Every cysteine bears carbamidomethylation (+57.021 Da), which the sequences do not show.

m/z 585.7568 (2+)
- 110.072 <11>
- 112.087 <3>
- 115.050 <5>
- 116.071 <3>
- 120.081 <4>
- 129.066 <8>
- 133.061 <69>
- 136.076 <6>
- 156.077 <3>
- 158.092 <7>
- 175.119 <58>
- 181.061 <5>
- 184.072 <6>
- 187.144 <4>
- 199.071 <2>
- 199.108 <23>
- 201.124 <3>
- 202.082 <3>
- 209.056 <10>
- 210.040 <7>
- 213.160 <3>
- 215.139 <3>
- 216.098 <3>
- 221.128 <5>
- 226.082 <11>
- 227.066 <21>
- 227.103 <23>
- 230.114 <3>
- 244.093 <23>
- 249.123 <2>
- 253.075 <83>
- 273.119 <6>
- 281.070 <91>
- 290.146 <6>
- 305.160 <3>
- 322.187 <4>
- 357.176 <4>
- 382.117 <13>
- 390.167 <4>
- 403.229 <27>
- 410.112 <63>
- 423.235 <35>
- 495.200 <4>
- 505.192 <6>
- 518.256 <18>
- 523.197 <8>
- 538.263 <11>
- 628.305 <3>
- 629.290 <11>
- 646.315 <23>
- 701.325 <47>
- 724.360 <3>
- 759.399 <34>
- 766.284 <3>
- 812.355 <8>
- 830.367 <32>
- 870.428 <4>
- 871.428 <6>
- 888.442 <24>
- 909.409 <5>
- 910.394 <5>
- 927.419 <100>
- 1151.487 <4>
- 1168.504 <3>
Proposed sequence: DQPEYDTFR
Confidence: confident, 99%
Molecular formula: C51H71N13O19
Calculated mass: 1169.4989 Da
Error: +0.1 ppm
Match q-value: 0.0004
Precursor neutral mass: 1169.499 Da
Order not fixed by the main ion series: D1-Q2
Peaks accounted for: 112.087 immonium R-NH3, 120.081 immonium F, 136.076 immonium Y, 158.092 y1-NH3, 175.119 y1, 216.098 a2, 226.082 b2-H2O, 227.066 b2-NH3, 244.093 b2, 305.160 y2-NH3, 322.187 y2, 390.167 int. PEY, 423.235 y3, 505.192 int. PEYD, 538.263 y4, 701.325 y5, 812.355 y6-H2O, 830.367 y6, 909.409 y7-H2O, 910.394 y7-NH3, 927.419 y7

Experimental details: The study covers Spodoptera frugiperda and Trichoplusia ni. The sample: strain: Sf21; material: cells; extract: tryptic peptides, high pH reversed-phase prefractionated; method: MaxQuant Andromeda peak list, HCD FTMS. The sample was digested using trypsin. Fragments with a clear isotope pattern were recalculated as singly charged ions.